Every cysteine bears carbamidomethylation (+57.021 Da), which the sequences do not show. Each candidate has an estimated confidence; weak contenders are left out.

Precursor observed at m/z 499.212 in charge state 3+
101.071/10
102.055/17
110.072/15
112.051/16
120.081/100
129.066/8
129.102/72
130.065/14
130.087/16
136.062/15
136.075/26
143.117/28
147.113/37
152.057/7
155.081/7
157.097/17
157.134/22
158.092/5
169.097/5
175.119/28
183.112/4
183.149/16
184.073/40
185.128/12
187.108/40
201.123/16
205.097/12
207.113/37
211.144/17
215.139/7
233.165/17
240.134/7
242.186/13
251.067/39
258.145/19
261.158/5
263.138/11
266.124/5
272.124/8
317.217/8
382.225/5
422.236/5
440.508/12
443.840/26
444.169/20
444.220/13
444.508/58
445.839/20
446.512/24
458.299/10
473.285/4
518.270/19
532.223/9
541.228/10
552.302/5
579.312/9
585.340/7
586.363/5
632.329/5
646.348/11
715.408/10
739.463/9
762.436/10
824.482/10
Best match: DVDGGDNDEDFGLK [0.90]
Mods: none | Molecular formula: C61H90N16O28 | Theoretical neutral mass: 1494.6110 Da | Matched intensity: 31% | Backbone bonds with an ion: 4 of 13
Ion assignments:
101.071/10 [?]
102.055/17 [immonium E]
110.072/15 [?]
112.051/16 [?]
120.081/100 [immonium F]
129.066/8 [?]
129.102/72 [y1-H2O+]
130.065/14 [?]
130.087/16 [y1-NH3+]
136.062/15 [?]
136.075/26 [?]
143.117/28 [?]
147.113/37 [y1+]
152.057/7 [?]
155.081/7 [?]
157.097/17 [?]
157.134/22 [?]
158.092/5 [?]
169.097/5 [?]
175.119/28 [?]
183.112/4 [?]
183.149/16 [?]
184.073/40 [?]
185.128/12 [?]
187.108/40 [a2+]
201.123/16 [?]
205.097/12 [?]
207.113/37 [?]
211.144/17 [?]
215.139/7 [?]
233.165/17 [?]
240.134/7 [?]
242.186/13 [y2-H2O+]
251.067/39 [?]
258.145/19 [?]
261.158/5 [?]
263.138/11 [?]
266.124/5 [?]
272.124/8 [int. VDG]
317.217/8 [y3+]
382.225/5 [?]
422.236/5 [?]
440.508/12 [?]
443.840/26 [?]
444.169/20 [b5+]
444.220/13 [?]
444.508/58 [?]
445.839/20 [?]
446.512/24 [?]
458.299/10 [?]
473.285/4 [?]
518.270/19 [?]
532.223/9 [?]
541.228/10 [?]
552.302/5 [?]
579.312/9 [y5+]
585.340/7 [?]
586.363/5 [?]
632.329/5 [?]
646.348/11 [?]
715.408/10 [?]
739.463/9 [?]
762.436/10 [?]
824.482/10 [?]

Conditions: The sample analysed here came from Chlorella vulgaris. Experimental condition: material: whole cells; treatment: spark discharge; extract: pellet; time: directly processed. The proteins underwent trypsin digestion. The instrument in this experiment was Q Exactive; ions were fragmented by HCD.